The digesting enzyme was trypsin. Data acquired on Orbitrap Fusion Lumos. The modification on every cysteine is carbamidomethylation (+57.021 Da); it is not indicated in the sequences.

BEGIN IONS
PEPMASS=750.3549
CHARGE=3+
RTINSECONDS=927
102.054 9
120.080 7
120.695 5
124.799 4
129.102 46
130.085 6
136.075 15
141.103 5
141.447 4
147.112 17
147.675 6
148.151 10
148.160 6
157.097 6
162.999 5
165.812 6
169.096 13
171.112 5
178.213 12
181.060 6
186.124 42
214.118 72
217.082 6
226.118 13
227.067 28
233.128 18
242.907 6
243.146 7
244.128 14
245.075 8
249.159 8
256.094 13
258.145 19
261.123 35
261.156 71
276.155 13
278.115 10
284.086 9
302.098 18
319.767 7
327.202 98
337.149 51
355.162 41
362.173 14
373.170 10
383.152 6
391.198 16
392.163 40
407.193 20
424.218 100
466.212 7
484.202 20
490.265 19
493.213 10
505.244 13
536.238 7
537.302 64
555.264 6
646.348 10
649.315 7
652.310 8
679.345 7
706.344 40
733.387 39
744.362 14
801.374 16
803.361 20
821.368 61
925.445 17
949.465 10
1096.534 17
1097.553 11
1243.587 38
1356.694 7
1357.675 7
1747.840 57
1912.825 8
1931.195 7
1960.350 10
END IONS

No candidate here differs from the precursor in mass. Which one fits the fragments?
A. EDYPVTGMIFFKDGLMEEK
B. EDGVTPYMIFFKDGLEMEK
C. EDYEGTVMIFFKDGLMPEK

Candidate B.

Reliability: confident
Peaks accounted for: 102.05 = a1; 120.08 = immonium F; 129.10 = y1-H2O; 130.09 = y1-NH3; 136.08 = immonium Y; 147.11 = y1; 217.08 = a2; 227.07 = b2-H2O; 245.08 = b2; 258.15 = y2-H2O; 276.16 = y2; 284.09 = b3-H2O; 302.10 = b3; 362.17 = TPY internal; 373.17 = DGVT internal; 383.15 = b4-H2O; 391.20 = FKD internal; 392.16 = PYM internal; 407.19 = y3; 484.20 = b5-H2O; 493.21 = TPYM internal; 505.24 = PYMI internal; 536.24 = y4; 555.26 = YMIF internal; 649.32 = y5; 652.31 = PYMIF internal; 706.34 = y6; 744.36 = y12 2+; 803.36 = y7-H2O; 821.37 = y7; 949.47 = y8; 1096.53 = y9; 1243.59 = y10; 1356.69 = y11; 1747.84 = y14